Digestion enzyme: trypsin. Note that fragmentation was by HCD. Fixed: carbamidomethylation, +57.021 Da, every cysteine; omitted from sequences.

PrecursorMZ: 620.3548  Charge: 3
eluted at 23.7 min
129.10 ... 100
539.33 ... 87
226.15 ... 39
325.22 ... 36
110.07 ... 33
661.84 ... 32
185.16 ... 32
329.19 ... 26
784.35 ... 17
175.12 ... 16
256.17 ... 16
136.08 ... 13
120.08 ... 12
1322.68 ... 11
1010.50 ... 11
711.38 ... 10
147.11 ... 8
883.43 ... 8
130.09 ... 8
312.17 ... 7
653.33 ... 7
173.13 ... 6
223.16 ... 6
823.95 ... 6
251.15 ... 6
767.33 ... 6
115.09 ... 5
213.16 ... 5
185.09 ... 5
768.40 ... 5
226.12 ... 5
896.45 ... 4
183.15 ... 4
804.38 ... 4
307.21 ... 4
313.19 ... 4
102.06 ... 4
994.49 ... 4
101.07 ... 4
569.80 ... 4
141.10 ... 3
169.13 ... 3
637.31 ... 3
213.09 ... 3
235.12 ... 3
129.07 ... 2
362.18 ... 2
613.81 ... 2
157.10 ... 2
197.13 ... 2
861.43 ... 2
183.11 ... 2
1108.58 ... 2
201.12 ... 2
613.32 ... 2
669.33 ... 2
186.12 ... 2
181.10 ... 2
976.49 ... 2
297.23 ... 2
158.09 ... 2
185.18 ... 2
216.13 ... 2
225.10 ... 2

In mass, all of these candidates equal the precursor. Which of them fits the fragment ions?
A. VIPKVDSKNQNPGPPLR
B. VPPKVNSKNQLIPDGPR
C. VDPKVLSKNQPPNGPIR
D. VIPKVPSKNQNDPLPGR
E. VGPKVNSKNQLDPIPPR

D: VIPKVPSKNQNDPLPGR. The b and y ions that match come to 7 for A, 3 for B, 2 for C, 13 for D and 2 for E.

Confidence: 99%
Ion assignments:
* 175.12 = y1
* 329.19 = y3
* 539.33 = y5
* 768.40 = y7
* 896.45 = y8
* 1010.50 = y9
* 569.80 = y10(2+)
* 613.32 = y11(2+)
* 1322.68 = y12
* 661.84 = y12(2+)
* 711.38 = y13(2+)
* 823.95 = y15(2+)
* 213.16 = b2
* 158.09 = y1-17
* 312.17 = y3-17
* 653.33 = y12-17(2+)
* 185.16 = a2
* 313.19 = int(PSK)
* 325.22 = int(PKV)
* 669.33 = int(PSKNQN)
* 101.07 = Q immonium
* 613.81 = y11(2+) 13C